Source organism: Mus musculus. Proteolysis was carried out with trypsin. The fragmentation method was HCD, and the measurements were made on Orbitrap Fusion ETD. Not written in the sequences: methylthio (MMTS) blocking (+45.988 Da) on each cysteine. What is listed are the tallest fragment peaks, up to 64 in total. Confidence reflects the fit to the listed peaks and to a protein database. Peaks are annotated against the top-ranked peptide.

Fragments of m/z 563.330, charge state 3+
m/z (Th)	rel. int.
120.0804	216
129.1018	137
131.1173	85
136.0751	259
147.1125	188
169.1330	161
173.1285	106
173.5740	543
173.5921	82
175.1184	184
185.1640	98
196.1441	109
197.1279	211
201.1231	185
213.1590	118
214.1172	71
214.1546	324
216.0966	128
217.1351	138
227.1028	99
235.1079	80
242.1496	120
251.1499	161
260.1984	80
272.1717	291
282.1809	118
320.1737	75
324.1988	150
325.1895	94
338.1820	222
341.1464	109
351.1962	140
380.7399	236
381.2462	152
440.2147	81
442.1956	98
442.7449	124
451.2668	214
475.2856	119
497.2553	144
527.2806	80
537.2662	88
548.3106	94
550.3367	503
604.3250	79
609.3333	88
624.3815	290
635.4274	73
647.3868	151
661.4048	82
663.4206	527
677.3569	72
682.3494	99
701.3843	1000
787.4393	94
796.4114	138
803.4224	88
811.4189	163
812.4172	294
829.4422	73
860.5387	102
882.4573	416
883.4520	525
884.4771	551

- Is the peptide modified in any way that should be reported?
  No modifications to list.

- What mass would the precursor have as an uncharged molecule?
  The neutral mass is 1686.968 Da, from (m/z − 1.00728) × 3.

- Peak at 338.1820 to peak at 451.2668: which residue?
  The gap comes to 113.0848. The residue that fits is leucine or isoleucine (L/I), residue mass 113.0841.

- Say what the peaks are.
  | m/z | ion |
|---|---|
| 147.1125 | y1 |
| 260.1984 | y2 |
| 475.2856 | y4 |
| 604.3250 | y5 |
| 701.3843 | y6 |
| 351.1962 | y6++ |
| 829.4422 | y7 |
| 201.1231 | b2 |
| 338.1820 | b3 |
| 451.2668 | b4 |
| 550.3367 | b5 |
| 663.4206 | b6 |
| 380.7399 | b7++ |
| 129.1018 | y1-H2O |
| 812.4172 | y7-NH3 |
| 320.1737 | b3-H2O |
| 217.1351 | b4-H2O++ |
| 173.1285 | a2 |
| 635.4274 | a6 |
| 325.1895 | internal-PVQ |
| 341.1464 | internal-PEN |
| 442.1956 | internal-PENT |

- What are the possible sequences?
  ISHLVLPVQPENTLK (very strong)

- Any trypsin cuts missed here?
  No missed sites.

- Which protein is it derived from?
  Torsin-1A-interacting protein 1 (Tor1aip1, Q921T2), residues 576 to 590.

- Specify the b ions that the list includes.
  b2, b3, b4, b5, b6 and b7.

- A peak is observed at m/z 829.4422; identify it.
  m/z 829.4422 is labelled y7, which refers to the last 7 residues (QPENTLK), charge 1+.